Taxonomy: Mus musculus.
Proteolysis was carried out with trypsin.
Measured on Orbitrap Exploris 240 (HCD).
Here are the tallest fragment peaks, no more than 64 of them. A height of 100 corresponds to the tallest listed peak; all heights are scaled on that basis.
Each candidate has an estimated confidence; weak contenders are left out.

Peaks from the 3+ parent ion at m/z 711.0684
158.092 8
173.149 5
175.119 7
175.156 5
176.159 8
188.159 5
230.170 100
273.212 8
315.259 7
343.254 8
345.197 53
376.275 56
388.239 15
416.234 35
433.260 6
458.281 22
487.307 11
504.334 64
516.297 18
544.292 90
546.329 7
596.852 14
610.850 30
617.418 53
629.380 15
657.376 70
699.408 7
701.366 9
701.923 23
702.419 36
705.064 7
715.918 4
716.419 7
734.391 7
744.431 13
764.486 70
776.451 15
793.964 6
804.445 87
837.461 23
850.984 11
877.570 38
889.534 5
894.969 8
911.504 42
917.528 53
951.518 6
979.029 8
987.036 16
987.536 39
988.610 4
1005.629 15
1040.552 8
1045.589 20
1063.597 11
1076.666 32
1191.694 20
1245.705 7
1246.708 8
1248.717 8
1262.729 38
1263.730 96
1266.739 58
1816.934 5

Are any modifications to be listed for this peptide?
Modified: yes (a TMT 6/10/11-plex tag on the N-terminus and a TMT 6/10/11-plex tag on K5).

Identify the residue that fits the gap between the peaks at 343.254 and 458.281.
The difference is 115.027, which corresponds to aspartate (D), residue mass 115.027.

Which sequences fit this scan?
(+229.16)-IDFEK(+229.16)EPLGVNAQGR
Posterior probability: 99%

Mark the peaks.
230.170 [cleaved tag], 911.504 [y9], 610.850 [b6²⁺], 837.461 [y13²⁺], 458.281 [b2], 744.431 [b9²⁺], 850.984 [b11²⁺], 701.366 [y7], 894.969 [y14²⁺], 1040.552 [y10], 158.092 [y1-NH3], 343.254 [b1], 175.119 [y1], 716.419 [b8²⁺ M+1], 699.408 [y11²⁺], 734.391 [b4], 315.259 [a1], 546.329 [b5²⁺], 705.064 [precursor-H2O³⁺], 793.964 [b10²⁺], 715.918 [b8²⁺]
Likely interfering peptide: (+229.16)-DAQLFIQK(+229.16) [z=2] - 376.275 [y1], 416.234 [b2], 504.334 [y2], 544.292 [b3], 617.418 [y3], 657.376 [b4], 764.486 [y4], 804.445 [b5], 877.570 [y5], 917.528 [b6], 1005.629 [y6], 1045.589 [b7], 1076.666 [y7]